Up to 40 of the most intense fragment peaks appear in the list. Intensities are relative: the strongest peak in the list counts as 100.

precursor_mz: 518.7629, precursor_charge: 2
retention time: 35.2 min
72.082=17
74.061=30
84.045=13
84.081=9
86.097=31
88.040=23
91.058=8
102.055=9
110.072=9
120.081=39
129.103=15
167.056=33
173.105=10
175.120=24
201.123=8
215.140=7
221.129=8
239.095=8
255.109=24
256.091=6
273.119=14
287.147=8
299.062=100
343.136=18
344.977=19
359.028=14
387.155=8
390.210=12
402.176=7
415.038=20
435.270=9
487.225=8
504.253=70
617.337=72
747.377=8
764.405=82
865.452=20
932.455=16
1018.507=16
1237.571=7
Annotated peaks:
74.061 Imm-T
84.045 Imm-Q-NH3
86.097 Imm-L/I
120.081 Imm-F
175.120 y1
255.109 b3-H2O
256.091 b3-NH3
273.119 b3
390.210 y3
402.176 b4-H2O
487.225 y4-NH3
504.253 y4
617.337 y5
747.377 y6-NH3
764.405 y6
865.452 y7
Best match: NGTFINSQR [99%]
Elemental formula: C43H69N15O15; Theoretical neutral mass: 1035.5098 Da; Species: Homo sapiens; Residues the ladder does not order: N1-G2, S7-Q8

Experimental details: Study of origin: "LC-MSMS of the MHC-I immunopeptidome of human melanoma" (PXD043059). Sample: Homo sapiens. Sample conditions: extract: MHC class I immunoprecipitated peptides. Protease digestion: not performed. Spectrometer: orbitrap.